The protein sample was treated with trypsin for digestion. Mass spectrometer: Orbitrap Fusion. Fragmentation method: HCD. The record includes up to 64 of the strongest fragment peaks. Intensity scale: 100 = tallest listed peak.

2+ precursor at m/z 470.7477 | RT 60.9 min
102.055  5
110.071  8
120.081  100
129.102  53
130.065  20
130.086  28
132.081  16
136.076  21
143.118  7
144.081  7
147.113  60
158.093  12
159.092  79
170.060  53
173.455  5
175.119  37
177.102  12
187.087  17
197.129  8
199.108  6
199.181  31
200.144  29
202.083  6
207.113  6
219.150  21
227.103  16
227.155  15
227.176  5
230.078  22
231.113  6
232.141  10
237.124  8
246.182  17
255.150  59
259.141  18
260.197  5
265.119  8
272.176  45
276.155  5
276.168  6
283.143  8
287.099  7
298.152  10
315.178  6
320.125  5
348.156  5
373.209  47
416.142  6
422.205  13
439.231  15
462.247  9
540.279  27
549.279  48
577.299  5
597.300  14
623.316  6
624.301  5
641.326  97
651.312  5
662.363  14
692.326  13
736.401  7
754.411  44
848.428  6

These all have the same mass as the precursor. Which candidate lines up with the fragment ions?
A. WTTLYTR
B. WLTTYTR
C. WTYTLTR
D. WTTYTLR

Choice B, WLTTYTR. A count of matched b and y ions gives 4 for A, 6 for B, 3 for C and 2 for D.

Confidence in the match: 0.99
What each peak is: 136.076 -> Imm-Y; 158.093 -> y1-NH3; 159.092 -> Imm-W; 175.119 -> y1; 259.141 -> y2-NH3; 272.176 -> a2; 276.168 -> y2; 422.205 -> y3-NH3; 439.231 -> y3; 540.279 -> y4; 623.316 -> y5-H2O; 624.301 -> y5-NH3; 641.326 -> y5; 736.401 -> y6-H2O; 754.411 -> y6